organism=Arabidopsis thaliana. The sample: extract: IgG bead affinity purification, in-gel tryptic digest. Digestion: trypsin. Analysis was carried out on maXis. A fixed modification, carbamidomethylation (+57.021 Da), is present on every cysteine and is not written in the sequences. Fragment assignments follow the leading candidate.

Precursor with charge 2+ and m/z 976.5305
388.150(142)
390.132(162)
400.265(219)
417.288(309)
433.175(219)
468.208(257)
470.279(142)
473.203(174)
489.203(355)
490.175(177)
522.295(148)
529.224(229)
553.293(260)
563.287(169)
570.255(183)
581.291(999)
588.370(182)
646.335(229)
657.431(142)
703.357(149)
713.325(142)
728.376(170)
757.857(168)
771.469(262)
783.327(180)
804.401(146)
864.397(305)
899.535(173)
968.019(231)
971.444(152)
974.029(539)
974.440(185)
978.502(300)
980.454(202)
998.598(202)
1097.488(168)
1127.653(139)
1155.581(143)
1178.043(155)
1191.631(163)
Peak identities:
m/z 468.208: b4
m/z 553.293: a5
m/z 563.287: b5-H2O
m/z 581.291: b5
m/z 657.431: y6
m/z 771.469: y7
m/z 899.535: y8
m/z 968.019: p-NH3++
m/z 998.598: y9
m/z 1127.653: y10
Candidate: [Gln->pyro-Glu]-QLENIMLEVQNGVQLLK, probability 90%
Modified residues: cyclisation to pyroglutamate on the N-terminus; Chemical formula: C86H146N22O27S; Monoisotopic mass: 1951.0448 Da; Precursor mass error: +0.8 ppm; Explained intensity: 32%; Bonds covered: 7 of 16; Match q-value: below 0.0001; Measured neutral mass: 1951.046 Da; Order taken from the database: Q1-N4, M6-L7, G12-K17